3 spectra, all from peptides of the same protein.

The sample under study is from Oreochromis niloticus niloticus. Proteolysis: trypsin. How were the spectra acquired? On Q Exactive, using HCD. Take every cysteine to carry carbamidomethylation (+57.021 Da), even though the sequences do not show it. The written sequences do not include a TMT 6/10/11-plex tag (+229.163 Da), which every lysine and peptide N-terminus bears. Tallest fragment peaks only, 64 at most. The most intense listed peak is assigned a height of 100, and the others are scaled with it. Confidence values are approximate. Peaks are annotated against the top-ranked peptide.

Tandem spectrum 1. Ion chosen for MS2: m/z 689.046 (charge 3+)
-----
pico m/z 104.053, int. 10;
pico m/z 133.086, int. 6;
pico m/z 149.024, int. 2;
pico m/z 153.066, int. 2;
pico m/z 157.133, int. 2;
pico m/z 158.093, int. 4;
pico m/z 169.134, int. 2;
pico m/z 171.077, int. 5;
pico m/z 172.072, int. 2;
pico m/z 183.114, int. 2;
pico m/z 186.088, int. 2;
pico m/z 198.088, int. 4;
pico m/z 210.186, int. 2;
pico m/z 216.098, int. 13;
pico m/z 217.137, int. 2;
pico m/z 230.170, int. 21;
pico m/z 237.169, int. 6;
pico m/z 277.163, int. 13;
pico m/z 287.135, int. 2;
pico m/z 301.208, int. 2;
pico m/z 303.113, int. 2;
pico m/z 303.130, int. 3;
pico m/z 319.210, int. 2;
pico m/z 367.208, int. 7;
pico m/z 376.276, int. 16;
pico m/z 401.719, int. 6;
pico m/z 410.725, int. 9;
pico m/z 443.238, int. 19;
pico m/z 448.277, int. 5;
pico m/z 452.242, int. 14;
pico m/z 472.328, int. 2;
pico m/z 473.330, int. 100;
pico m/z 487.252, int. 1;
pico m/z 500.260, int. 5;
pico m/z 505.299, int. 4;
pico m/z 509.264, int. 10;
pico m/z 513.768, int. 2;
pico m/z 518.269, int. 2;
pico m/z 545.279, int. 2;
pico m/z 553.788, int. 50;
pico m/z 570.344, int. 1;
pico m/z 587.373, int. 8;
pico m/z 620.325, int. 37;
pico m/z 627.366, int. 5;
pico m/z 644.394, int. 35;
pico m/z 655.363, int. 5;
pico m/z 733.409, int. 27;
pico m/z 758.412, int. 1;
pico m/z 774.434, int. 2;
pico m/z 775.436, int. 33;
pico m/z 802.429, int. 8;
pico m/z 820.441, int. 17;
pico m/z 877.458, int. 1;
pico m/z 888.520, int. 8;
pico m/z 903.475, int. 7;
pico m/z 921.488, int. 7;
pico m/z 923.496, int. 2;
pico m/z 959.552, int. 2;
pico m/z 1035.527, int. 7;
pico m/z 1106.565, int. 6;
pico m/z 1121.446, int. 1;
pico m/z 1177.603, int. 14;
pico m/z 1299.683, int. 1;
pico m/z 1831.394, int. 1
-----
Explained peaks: imm(M) at 104.053, int NA-28 at 158.093, int GN at 172.072, int NA at 186.088, int TN-18 at 198.088, int TN at 216.098, whole tag at 230.170, y2^2+ at 237.169, int TNA at 287.135, b1 at 301.208, int MGN at 303.113, int STN at 303.130, y1 at 376.276, b2 at 448.277, y2 at 473.330, b3 at 505.299, y3-17 at 570.344, y3 at 587.373, b4 at 620.325, y4-17 at 627.366, y4 at 644.394, b5 at 733.409, y5-17 at 758.412, y5 at 775.436, b6-18 at 802.429, b6 at 820.441, y6 at 888.520, b7-18 at 903.475, b7 at 921.488, y7 at 959.552, b8 at 1035.527, b9 at 1106.565, b10 at 1177.603
Candidate: AFGDLSTNAAIMGNPK (very high)

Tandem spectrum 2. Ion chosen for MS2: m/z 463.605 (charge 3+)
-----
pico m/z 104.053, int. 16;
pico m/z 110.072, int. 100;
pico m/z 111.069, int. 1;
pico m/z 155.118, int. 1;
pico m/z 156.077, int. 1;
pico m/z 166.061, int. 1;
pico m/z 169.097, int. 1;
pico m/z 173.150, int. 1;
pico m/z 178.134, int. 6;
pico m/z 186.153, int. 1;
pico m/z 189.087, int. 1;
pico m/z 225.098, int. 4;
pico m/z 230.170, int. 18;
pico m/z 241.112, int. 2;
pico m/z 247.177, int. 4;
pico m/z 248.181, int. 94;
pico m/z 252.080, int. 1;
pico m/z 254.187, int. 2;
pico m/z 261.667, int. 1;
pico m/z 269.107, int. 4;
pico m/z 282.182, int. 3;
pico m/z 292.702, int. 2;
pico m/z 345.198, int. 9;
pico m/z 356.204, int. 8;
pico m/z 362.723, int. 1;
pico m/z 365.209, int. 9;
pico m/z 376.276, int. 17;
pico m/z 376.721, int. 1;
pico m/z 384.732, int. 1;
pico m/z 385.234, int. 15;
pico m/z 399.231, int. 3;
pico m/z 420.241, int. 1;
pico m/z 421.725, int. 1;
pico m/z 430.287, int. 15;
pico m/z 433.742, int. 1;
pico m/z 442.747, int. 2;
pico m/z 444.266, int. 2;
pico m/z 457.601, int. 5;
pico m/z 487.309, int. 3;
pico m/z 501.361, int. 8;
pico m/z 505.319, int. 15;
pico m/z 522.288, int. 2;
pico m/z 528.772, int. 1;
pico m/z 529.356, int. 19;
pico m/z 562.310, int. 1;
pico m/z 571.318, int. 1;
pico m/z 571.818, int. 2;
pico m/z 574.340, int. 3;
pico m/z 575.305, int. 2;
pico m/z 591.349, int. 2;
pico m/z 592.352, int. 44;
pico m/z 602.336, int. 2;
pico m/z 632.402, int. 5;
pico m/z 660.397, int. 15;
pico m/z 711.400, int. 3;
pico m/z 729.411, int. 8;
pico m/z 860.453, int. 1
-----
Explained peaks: imm(M) at 104.053, imm(H) at 110.072, int HS at 225.098, whole tag at 230.170, int MH-28 at 241.112, int MH at 269.107, y4-18^2+ at 356.204, y4^2+ at 365.209, y1 at 376.276, b5^2+ at 399.231, y5-18^2+ at 421.725, b2 at 430.287, b6-18^2+ at 433.742, b6^2+ at 442.747, prec-18^3+ at 457.601, y2-18 at 487.309, a3 at 501.361, y2 at 505.319, b3 at 529.356, y3-18 at 574.340, y3 at 592.352, a4 at 632.402, b4 at 660.397, y4-18 at 711.400, y4 at 729.411, y5 at 860.453
Candidate: LSVMHSEK (very high)

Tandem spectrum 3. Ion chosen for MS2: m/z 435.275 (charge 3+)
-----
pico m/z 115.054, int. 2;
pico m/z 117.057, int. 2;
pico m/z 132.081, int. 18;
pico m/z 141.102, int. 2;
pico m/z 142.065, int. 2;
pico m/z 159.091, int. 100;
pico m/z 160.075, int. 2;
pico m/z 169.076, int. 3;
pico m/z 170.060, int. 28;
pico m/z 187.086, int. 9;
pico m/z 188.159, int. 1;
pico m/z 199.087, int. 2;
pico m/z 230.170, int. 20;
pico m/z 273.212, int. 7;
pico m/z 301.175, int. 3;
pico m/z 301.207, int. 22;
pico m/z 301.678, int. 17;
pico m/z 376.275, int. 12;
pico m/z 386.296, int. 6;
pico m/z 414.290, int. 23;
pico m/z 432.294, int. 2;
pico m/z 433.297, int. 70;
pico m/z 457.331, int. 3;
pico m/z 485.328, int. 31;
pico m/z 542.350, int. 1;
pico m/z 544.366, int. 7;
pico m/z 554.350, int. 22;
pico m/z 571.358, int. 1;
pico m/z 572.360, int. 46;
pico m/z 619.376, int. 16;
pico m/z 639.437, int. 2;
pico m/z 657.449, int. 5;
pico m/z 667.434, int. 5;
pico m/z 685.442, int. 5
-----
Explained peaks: imm(W) at 159.091, whole tag at 230.170, a1 at 273.212, b1 at 301.207, y3-17^2+ at 301.678, y1 at 376.275, a2 at 386.296, b2 at 414.290, y2 at 433.297, a3 at 457.331, b3 at 485.328, a4 at 544.366, b4-18 at 554.350, b4 at 572.360, y3 at 619.376, a5 at 657.449, b5-18 at 667.434, b5 at 685.442
Candidate: AIASLWGK (very high)

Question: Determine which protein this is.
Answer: Hemoglobin subunit epsilon 1 (HBE1, A0A669B8U4).

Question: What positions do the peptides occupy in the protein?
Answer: AIASLWGK (71-78), AFGDLSTNAAIMGNPK (105-120), LSVMHSEK (149-156).

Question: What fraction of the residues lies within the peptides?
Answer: Out of 208 residues, 32; that is 15%.